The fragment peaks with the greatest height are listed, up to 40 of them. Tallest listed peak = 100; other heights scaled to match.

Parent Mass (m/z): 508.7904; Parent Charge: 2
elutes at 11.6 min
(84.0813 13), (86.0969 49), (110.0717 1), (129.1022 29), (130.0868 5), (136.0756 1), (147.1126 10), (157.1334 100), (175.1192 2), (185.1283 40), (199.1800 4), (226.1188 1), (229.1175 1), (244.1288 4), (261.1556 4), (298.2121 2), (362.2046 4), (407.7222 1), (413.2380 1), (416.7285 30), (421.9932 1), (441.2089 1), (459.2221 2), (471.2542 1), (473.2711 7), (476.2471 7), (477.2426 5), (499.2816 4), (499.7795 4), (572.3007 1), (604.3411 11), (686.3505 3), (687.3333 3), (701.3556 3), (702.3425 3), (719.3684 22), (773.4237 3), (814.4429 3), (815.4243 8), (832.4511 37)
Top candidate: AILDKNTNK, 99%
Precursor error: +0.0 ppm | Intensity explained: 93% | Backbone bonds with an ion: 8 of 8 | Order not fixed by the main ion series: none
Interpreted peaks:
| m/z | ion |
|---|---|
| 147.1126 | y1 |
| 261.1556 | y2 |
| 362.2046 | y3 |
| 476.2471 | y4 |
| 604.3411 | y5 |
| 719.3684 | y6 |
| 832.4511 | y7 |
| 416.7285 | y7 2+ |
| 473.2711 | y8 2+ |
| 185.1283 | b2 |
| 298.2121 | b3 |
| 413.2380 | b4 |
| 129.1022 | y1-H2O |
| 130.0868 | y1-NH3 |
| 244.1288 | y2-NH3 |
| 459.2221 | y4-NH3 |
| 701.3556 | y6-H2O |
| 702.3425 | y6-NH3 |
| 814.4429 | y7-H2O |
| 815.4243 | y7-NH3 |
| 407.7222 | y7-H2O 2+ |
| 157.1334 | a2 |
| 499.7795 | precursor-H2O 2+ |
| 229.1175 | internal-LD |
| 471.2542 | internal-LDKN |
| 84.0813 | immonium K-NH3 |
| 86.0969 | immonium L/I |

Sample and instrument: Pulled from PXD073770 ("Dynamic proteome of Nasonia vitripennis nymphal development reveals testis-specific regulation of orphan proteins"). The sample under study is from Nasonia vitripennis. The digest was prepared with trypsin. MS used: Q Exactive HF.